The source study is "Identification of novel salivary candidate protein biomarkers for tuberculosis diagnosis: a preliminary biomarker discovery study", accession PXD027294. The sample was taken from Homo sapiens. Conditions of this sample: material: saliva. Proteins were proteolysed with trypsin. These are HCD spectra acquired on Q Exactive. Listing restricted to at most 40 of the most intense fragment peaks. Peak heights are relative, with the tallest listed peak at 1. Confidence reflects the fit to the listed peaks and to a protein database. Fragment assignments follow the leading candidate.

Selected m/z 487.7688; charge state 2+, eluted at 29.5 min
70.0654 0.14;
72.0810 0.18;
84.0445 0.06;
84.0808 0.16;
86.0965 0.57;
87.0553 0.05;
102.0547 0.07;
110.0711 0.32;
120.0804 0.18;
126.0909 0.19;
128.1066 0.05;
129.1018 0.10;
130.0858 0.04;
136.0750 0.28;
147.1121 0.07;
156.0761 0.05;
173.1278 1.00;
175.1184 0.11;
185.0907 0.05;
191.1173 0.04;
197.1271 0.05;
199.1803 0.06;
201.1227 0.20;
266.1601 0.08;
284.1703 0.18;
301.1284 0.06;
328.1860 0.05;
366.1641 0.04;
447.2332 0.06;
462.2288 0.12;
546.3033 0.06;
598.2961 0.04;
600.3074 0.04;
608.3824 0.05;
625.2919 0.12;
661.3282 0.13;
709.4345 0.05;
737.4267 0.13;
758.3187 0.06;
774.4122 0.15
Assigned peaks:
* 173.1278 = a2
* 86.0965 = Imm-L/I
* 110.0711 = Imm-H
* 136.0750 = Imm-Y
* 201.1227 = b2
* 284.1703 = y2
* 72.0810 = Imm-V
* 84.0808 = Imm-K-17
* 774.4122 = y6
* 661.3282 = y5
* 129.1018 = y1-18
* 266.1601 = y2-18
* 147.1121 = y1
* 301.1284 = internal YH
* 447.2332 = y3
* 546.3033 = y4
* 328.1860 = internal IDV
* 130.0858 = y1-17
Possible sequences:
1) SIIDVYHK (0.99)
PTMs: none
Monoisotopic mass: 973.5233 Da
Matched intensity: 68%
Protein: Protein S100-A8 (S100A8, P05109)
Position in protein: 11-18
Species: Homo sapiens
Observed mass: 973.523 Da